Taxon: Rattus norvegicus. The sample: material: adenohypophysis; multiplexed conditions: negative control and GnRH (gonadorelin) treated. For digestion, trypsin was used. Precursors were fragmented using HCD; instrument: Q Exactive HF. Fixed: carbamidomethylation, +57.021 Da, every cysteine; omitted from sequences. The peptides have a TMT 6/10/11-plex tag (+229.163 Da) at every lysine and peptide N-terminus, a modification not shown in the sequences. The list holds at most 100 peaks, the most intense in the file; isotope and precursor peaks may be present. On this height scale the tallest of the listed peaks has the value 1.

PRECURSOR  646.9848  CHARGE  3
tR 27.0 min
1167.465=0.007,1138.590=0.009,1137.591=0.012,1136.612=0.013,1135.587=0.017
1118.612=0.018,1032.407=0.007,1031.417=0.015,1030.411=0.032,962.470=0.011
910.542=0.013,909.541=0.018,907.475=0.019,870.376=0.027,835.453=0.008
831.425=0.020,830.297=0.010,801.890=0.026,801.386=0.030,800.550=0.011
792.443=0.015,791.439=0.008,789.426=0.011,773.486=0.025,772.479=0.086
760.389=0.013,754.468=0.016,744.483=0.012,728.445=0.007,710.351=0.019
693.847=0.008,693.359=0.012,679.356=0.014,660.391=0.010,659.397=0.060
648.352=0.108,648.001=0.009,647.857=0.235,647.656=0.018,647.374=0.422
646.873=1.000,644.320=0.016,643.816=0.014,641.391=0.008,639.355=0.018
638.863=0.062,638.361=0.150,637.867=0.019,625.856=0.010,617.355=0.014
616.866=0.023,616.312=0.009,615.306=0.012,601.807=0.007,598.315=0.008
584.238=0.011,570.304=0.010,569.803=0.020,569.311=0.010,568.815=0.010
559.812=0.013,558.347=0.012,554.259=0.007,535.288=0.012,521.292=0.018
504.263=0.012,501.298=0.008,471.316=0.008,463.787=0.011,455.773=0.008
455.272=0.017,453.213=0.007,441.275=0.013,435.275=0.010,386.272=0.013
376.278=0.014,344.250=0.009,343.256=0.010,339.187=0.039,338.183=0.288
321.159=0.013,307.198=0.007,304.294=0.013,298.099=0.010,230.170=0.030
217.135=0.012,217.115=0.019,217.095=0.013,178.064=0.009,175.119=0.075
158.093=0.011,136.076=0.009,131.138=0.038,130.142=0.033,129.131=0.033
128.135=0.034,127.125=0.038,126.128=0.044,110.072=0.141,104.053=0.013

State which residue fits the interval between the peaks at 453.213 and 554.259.
Gap 101.046: threonine (T), residue mass 101.048.

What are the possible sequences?
IQSTLHCCGVTN[Deamidated]YR
Match confidence: confident

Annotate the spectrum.
immonium H at 110.07; reporter at 126.13; reporter at 127.13; reporter at 128.14; reporter at 129.13; reporter at 130.14; reporter at 131.14; immonium Y at 136.08; y1-NH3+ at 158.09; y1+ at 175.12; tag ion at 230.17; internal HC at 298.10; y2-NH3+ at 321.16; y2+ at 338.18; y2+ 13C at 339.19; b1+ at 343.26; y3+ at 453.21; b6++ at 455.27; b6++ 13C at 455.77; b2+ at 471.32; b7++ at 535.29; y4+ at 554.26; b3+ at 558.35; y9++ at 584.24; b8++ at 615.31; b4-H2O+ at 641.39; b9++ at 643.82; b9++ 13C at 644.32; b4+ at 659.40; y6+ at 710.35; a5+ at 744.48; b5-H2O+ at 754.47; b5+ at 772.48; b5+ 13C at 773.49; b12++ at 801.39; b12++ 13C at 801.89; y7+ at 870.38; b6+ at 909.54; b6+ 13C at 910.54; y8+ at 1030.41; y8+ 13C at 1031.42; y9+ at 1167.47